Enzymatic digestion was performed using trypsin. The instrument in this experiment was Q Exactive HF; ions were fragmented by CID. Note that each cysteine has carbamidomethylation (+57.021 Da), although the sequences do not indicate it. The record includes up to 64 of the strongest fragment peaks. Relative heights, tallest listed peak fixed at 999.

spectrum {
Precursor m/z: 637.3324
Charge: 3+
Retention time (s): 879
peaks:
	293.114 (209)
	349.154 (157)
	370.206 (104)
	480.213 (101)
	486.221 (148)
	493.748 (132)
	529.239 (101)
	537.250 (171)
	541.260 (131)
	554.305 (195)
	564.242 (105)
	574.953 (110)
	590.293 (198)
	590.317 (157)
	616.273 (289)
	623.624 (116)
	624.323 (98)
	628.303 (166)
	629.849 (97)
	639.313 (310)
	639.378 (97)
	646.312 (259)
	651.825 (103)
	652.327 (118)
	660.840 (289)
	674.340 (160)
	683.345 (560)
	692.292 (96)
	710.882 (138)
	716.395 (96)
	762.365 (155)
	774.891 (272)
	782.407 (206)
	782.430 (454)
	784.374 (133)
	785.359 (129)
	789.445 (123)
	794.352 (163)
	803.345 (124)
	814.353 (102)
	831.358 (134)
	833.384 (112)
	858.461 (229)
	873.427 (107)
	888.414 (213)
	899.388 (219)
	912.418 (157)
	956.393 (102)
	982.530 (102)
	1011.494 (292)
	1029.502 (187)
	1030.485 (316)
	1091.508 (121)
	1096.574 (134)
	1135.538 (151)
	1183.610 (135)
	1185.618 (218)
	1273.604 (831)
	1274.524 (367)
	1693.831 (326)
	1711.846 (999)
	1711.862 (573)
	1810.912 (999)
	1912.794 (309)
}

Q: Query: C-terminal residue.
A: K = lysine.

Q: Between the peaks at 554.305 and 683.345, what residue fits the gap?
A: The gap equals 129.040 and corresponds to glutamate (E), which has a residue mass of 129.043.

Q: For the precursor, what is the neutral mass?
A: 1908.975 Da. Working: subtract the proton mass 1.00728 from the m/z, then multiply by 3.

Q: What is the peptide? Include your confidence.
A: VVYEVHSGGTVVENGVHK
ID confidence: 99%

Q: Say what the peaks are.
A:
554.305  y5
683.345  y6
782.407  y7
982.530  y9
1096.574  y11
1183.610  y12
660.840  y13 2+
774.891  y15 2+
1711.846  y16
1810.912  y17
590.317  b5
1029.502  b10
651.825  y13-H2O 2+
652.327  y13-NH3 2+
1693.831  y16-H2O
1011.494  b10-H2O
873.427  b17-H2O 2+
529.239  internal-YEVH

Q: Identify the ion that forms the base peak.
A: Ion: y17. m/z: 1810.912. Corresponds to the last 17 residues (VYEVHSGGTVVENGVHK), charge 1+.

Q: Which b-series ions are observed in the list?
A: b5 and b10.

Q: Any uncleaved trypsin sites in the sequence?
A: No site was missed.